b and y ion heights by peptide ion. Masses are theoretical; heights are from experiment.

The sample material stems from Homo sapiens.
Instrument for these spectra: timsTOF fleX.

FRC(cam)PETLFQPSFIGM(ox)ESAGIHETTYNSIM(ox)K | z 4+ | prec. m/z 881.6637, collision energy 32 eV
(452.721, 34) b7++
(526.255, 34) b8++
(551.758, 52) y9++
(590.284, 100) b9++
(682.327, 27) b11++
(690.303, 4) b5
(755.861, 30) b12++
(791.350, 38) b6
(812.403, 21) b13++
(848.896, 26) y15++
(904.435, 27) b7
(914.431, 29) b15++
(922.414, 27) y16++
(950.924, 43) y17++
(1007.466, 11) y18++
(1051.503, 25) b8
(1081.001, 21) y19++
(1124.517, 23) y20++
(1173.043, 35) y21++
(1179.562, 26) b9

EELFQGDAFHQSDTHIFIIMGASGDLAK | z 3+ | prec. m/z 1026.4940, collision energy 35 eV
(590.314, 100) y6
(718.373, 87) y8
(819.352, 59) b7
(1001.950, 49) b17++
(1222.650, 39) y12

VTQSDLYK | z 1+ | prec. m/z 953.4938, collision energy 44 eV
(201.123, 100) b2
(423.260, 62) y3
(531.241, 76) b5
(538.287, 70) y4
(625.319, 77) y5
(644.325, 24) b6
(753.378, 66) y6
(807.388, 44) b7
(854.425, 50) y7

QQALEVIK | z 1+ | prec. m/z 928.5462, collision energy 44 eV
(328.162, 49) b3
(441.246, 46) b4
(488.308, 49) y4
(570.288, 81) b5
(601.392, 55) y5
(669.357, 52) b6
(672.429, 100) y6
(782.441, 56) b7

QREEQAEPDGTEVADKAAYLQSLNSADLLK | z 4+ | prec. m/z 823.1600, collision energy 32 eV
(260.197, 21) y2
(336.159, 66) b5++
(371.678, 57) b6++
(373.281, 5) y3
(436.199, 93) b7++
(437.256, 57) y8++
(480.772, 58) y9++
(488.308, 37) y4
(542.239, 58) b9++
(543.252, 60) b4
(544.801, 57) y10++
(559.345, 67) y5
(570.749, 52) b10++
(601.343, 32) y11++
(621.273, 57) b11++
(646.377, 45) y6
(671.311, 38) b5
(682.875, 27) y12++
(685.795, 99) b12++
(718.393, 50) y13++
(735.329, 54) b13++
(742.348, 32) b6
(760.420, 100) y7
(828.361, 43) b15++
(871.390, 79) b7
(873.504, 57) y8
(875.473, 25) y16++
(910.991, 35) y17++
(927.927, 37) b17++
(960.525, 69) y18++
(960.536, 98) y9
(963.445, 68) b18++
(1025.047, 27) y19++
(1044.977, 54) b19++
(1075.571, 32) y20++
(1083.470, 23) b9
(1088.595, 28) y10
(1101.519, 26) b20++
(1161.595, 22) y22++
(1165.548, 19) b21++
(1201.679, 11) y11
(1209.064, 44) b22++
(1210.121, 22) y23++
(1241.539, 45) b11
(1265.606, 42) b23++
(1364.742, 10) y12
(1370.582, 27) b12
(1469.650, 16) b13

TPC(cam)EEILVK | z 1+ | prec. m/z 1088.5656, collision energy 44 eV
(472.349, 87) y4
(617.224, 96) b5
(730.308, 41) b6
(843.392, 100) b7
(942.460, 37) b8

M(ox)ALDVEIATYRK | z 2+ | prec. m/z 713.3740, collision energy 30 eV
(332.164, 64) b3
(447.191, 100) b4
(466.277, 35) y3
(546.259, 23) b5
(567.325, 56) y4
(638.362, 65) y5
(675.302, 38) b6
(751.446, 53) y6
(788.386, 51) b7
(859.423, 33) b8
(880.489, 63) y7
(979.557, 27) y8
(1094.584, 79) y9
(1207.668, 18) y10
(1278.705, 18) y11

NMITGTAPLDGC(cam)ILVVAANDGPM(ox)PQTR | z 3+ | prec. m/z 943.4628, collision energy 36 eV
(359.175, 25) b3
(460.222, 60) b4
(501.278, 100) y4
(551.751, 35) y10++
(618.292, 29) b6
(689.329, 27) b7
(745.366, 28) y6
(786.381, 43) b8
(799.422, 28) y15++
(802.388, 40) y7
(899.466, 28) b9
(917.415, 10) y8
(1014.492, 27) b10
(1031.458, 19) y9
(1070.530, 26) y20++
(1071.514, 52) b11
(1102.495, 31) y10
(1156.572, 30) y22++
(1173.532, 9) y11
(1231.545, 18) b12
(1235.607, 29) y24++
(1272.600, 5) y12
(1344.629, 5) b13
(1371.669, 8) y13

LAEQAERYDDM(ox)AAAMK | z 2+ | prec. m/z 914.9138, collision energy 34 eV
(349.190, 77) y3
(638.300, 100) y6
(753.327, 80) y7
(868.354, 11) y8
(1031.417, 90) y9

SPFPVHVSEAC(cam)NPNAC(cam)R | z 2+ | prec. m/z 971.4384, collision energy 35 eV
(185.092, 16) b2
(332.160, 80) b3
(335.150, 100) y2
(665.341, 73) b6
(1536.690, 36) b14

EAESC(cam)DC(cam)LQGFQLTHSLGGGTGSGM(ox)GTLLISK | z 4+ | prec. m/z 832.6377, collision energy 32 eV
(511.781, 100) y10++
(590.816, 56) y12++
(674.445, 33) y6
(692.219, 23) b6
(731.466, 27) y7
(776.406, 51) y17++
(878.502, 51) y8
(935.523, 64) y9
(965.334, 15) b8
(1118.076, 31) y23++
(1378.073, 51) b27++

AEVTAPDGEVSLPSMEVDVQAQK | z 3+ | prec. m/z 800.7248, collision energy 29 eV
(300.155, 46) b3
(346.208, 28) y3
(401.203, 26) b4
(472.240, 33) b5
(474.267, 35) y4
(567.777, 17) y10++
(569.293, 52) b6
(573.336, 19) y5
(616.303, 100) y11++
(672.845, 49) y12++
(688.362, 29) y6
(741.341, 7) b8
(765.895, 31) y14++
(787.431, 30) y7
(870.384, 14) b9
(916.441, 33) y17++
(916.473, 31) y8
(964.967, 48) y18++
(969.452, 38) b10
(1000.486, 6) y19++
(1047.514, 55) y9
(1051.010, 53) y20++
(1056.484, 26) b11
(1134.546, 47) y10
(1169.568, 20) b12
(1231.599, 23) y11